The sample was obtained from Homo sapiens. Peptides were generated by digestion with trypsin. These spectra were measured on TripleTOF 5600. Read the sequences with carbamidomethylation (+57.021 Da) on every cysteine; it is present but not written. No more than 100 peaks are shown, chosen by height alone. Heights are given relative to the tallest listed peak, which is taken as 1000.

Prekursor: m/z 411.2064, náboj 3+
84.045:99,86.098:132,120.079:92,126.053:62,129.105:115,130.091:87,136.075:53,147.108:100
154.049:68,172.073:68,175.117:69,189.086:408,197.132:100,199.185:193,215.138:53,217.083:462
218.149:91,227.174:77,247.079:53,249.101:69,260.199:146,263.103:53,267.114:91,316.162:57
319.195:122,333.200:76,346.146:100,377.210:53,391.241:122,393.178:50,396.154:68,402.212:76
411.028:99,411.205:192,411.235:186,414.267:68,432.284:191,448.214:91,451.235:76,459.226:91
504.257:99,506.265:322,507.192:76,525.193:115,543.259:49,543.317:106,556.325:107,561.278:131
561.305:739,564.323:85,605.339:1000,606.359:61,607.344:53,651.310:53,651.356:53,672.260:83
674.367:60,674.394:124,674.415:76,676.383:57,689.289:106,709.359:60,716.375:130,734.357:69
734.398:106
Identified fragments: 218.149 (y2 +AK); 319.195 (y3 +T); 432.284 (y4 +I); 267.114 (b2 +EH); 396.154 (b3 +E); 525.193 (b4 +E); 263.103 (b4^2); 672.260 (b5 +F); 543.259 (b9^2); 129.105 (y1-H2O); 414.267 (y4-H2O); 543.317 (y5-NH3); 249.101 (b2-H2O); 507.192 (b4-H2O); 411.205 (parent^3); 84.045 (imm E-H2O); 86.098 (imm L/I); 120.079 (imm F)
Likeliest peptide: EHEEFQITAK, probability 99%
Mods: none; Chemical formula: C54H82N14O19; Calculated mass: 1230.5881 Da; Precursor error: +7.5 ppm; Backbone bonds with an ion: 8 of 9; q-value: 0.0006